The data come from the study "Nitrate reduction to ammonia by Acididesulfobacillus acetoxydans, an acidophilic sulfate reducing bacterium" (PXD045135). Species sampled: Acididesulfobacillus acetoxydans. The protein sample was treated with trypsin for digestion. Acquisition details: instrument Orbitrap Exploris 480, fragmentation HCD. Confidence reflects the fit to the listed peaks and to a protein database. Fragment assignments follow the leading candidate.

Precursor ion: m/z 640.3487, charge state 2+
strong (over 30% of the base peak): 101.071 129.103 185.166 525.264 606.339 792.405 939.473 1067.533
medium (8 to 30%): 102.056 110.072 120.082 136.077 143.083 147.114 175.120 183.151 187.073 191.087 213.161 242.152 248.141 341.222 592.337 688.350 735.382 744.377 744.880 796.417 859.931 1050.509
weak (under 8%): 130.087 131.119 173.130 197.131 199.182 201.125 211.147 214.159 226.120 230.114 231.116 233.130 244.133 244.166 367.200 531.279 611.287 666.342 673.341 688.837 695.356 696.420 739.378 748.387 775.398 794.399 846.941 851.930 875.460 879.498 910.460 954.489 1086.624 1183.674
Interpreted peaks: 101.071 is Imm-Q, 102.056 is Imm-E, 120.082 is Imm-F, 175.120 is y1, 185.166 is a2, 187.073 is internal-GE, 213.161 is b2, 242.152 is internal-IQ, 341.222 is b3, 525.264 is y9-H2O^2, 606.339 is y5, 735.382 is y6, 792.405 is y7, 939.473 is y8, 1050.509 is y9-NH3, 1067.533 is y9
Match: VIQFGEGNFLR (confident)
Formula: C59H90N16O16; Theoretical neutral mass: 1278.6721 Da; Precursor mass error: +8.4 ppm; Intensity explained: 60%; Bonds covered: 6 of 10; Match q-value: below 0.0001; From protein: Altronate oxidoreductase (DEACI_0488, A0A8S0VYP0); Residues: 33-43; Species: Acididesulfobacillus acetoxydans; Order taken from the database: V1-I2, G7-L10